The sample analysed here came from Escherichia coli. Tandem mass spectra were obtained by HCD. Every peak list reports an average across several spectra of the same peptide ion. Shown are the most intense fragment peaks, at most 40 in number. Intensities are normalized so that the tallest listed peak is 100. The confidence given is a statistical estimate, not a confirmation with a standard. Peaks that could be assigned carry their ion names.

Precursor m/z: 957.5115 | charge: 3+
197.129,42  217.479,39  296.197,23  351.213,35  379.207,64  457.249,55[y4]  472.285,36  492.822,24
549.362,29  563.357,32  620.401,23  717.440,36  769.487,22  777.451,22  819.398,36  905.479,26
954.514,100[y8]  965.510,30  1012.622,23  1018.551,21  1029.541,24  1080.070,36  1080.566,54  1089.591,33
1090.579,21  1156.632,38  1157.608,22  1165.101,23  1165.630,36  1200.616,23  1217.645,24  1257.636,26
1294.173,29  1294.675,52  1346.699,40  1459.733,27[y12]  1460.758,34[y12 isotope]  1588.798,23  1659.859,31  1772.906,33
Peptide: FAVSNVNGPISLVIWTT[+15.9949]TPWTLPANR
Assignment confidence: tentative